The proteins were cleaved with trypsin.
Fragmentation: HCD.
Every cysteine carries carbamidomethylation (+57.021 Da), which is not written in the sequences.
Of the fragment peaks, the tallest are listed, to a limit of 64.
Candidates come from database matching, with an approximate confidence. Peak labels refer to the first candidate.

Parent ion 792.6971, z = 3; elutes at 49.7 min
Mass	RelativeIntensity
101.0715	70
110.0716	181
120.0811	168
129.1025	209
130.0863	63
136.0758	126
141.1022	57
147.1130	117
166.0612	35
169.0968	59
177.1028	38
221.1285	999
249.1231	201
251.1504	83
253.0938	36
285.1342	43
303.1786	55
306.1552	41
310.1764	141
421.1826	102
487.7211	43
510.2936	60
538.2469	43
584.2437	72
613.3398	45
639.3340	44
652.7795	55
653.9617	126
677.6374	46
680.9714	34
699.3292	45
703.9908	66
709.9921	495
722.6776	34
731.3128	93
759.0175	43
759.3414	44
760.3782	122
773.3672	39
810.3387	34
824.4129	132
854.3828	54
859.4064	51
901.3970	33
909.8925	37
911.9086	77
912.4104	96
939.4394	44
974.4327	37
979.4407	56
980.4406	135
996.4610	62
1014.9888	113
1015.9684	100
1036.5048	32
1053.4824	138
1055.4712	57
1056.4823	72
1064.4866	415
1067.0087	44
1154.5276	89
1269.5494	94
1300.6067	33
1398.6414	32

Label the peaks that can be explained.
147.1130 (y1) | 310.1764 (y2) | 510.2936 (y4) | 639.3340 (y5) | 824.4129 (y7) | 939.4394 (y8) | 996.4610 (y9) | 1053.4824 (y10) | 1154.5276 (y11) | 1269.5494 (y12) | 699.3292 (y13++) | 854.3828 (y15++) | 911.9086 (y16++) | 980.4406 (y17++) | 1015.9684 (y18++) | 677.6374 (y18+++) | 1064.4866 (y19++) | 709.9921 (y19+++) | 759.0175 (y20+++) | 249.1231 (b2) | 979.4407 (b8) | 129.1025 (y1-H2O) | 130.0863 (y1-NH3) | 1055.4712 (y19-H2O++) | 221.1285 (a2) | 141.1022 (internal PA-CO) | 169.0968 (internal PA) | 253.0938 (internal HD) | 306.1552 (internal PAH) | 421.1826 (internal PAHD) | 584.2437 (internal PAHDY) | 731.3128 (internal PAHDYF) | 101.0715 (imm Q) | 110.0716 (imm H) | 120.0811 (imm F) | 136.0758 (imm Y) | 912.4104 (y16++ M+1)

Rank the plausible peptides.
#1 TFPAHDYFKDTGGDGQESLYK | 99%